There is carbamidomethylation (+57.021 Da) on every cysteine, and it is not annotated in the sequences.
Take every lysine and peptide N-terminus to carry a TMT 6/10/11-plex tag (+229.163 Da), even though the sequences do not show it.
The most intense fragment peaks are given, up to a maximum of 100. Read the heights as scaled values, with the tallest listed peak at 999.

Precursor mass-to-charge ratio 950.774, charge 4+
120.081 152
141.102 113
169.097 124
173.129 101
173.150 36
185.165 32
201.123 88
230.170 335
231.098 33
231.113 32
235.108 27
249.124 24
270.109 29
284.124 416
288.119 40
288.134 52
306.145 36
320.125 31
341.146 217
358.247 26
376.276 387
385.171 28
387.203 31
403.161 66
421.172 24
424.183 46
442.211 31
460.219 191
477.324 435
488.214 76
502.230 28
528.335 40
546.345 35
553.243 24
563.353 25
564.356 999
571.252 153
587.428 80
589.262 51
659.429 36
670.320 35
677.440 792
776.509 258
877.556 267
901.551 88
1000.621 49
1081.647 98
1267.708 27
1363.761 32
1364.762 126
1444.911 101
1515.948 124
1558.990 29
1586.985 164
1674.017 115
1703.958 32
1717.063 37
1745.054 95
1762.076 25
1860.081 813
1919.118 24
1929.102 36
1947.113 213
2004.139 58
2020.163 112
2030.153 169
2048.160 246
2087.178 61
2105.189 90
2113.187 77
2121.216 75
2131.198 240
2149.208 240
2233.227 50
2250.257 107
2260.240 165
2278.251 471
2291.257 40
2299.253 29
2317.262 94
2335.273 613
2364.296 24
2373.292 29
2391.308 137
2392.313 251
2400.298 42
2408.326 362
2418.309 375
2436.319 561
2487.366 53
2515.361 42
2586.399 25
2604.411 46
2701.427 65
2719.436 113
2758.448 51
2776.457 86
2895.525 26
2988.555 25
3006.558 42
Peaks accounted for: {"376.276": "y1", "477.324": "y2", "564.356": "y3", "677.440": "y4", "776.509": "y5", "877.556": "y6", "1081.647": "y8", "1267.708": "y10", "1364.762": "y11", "587.428": "b1", "358.247": "b2++", "901.551": "b4", "1000.621": "b5", "1444.911": "b7", "1515.948": "b8", "1586.985": "b9", "1674.017": "b10", "1745.054": "b11", "1860.081": "b12", "1947.113": "b13", "2048.160": "b14", "2149.208": "b15", "2278.251": "b16", "2335.273": "b17", "2436.319": "b18", "2604.411": "b20", "2719.436": "b21", "2776.457": "b22", "546.345": "y3-H2O", "659.429": "y4-H2O", "1929.102": "b13-H2O", "2030.153": "b14-H2O", "2131.198": "b15-H2O", "2260.240": "b16-H2O", "2317.262": "b17-H2O", "2418.309": "b18-H2O", "2515.361": "b19-H2O", "2586.399": "b20-H2O", "2701.427": "b21-H2O", "2758.448": "b22-H2O", "3006.558": "b24-H2O", "1558.990": "a9", "1717.063": "a11", "1919.118": "a13", "2020.163": "a14", "2121.216": "a15", "2250.257": "a16", "2408.326": "a18", "141.102": "int. PA-CO", "169.097": "int. PA", "173.129": "int. TV-CO", "201.123": "int. TV", "231.098": "int. TE", "231.113": "int. FT-H2O", "249.124": "int. FT", "270.109": "int. TEG-H2O", "284.124": "int. PAD", "288.119": "int. TEG", "288.134": "int. GFT-H2O", "306.145": "int. GFT", "320.125": "int. DGF", "341.146": "int. PADG", "385.171": "int. EGTP", "421.172": "int. DGFT", "488.214": "int. PADGF", "589.262": "int. PADGFT", "120.081": "imm(F)", "230.170": "tag ion"}
Rank 1: KQGEVSKAASADSTTEGTPADGFTVLSTK
Est. probability: 0.99
Modifications: only the fixed ones; Formula: C153[13C]16H279N37[15N]4O56; Theoretical neutral mass: 3799.0663 Da; Cleavages seen: 26 of 28; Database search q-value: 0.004; From protein: Core histone macro-H2A.1 (MACROH2A1, O75367); Protein positions: 161-189; Taxon: Homo sapiens; Order taken from the database: G3-E4, S6-K7

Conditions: Material from Homo sapiens was analysed. Sample conditions: strain: iPSC line with NKX2-1 GFP and SFTPC tdTomato reporters; material: iPSC-derived alveolar epithelial type 2 cells; genotype: doxycycline-inducible KRAS G12D in AAVS1; extract: whole proteome; tmt mix: doxycycline vs vehicle. Protein cleavage by trypsin. The mass spectrometer used for acquisition was Q Exactive HF-X. Multiply charged fragments may be listed at their singly charged m/z, since the data were charge-deconvoluted.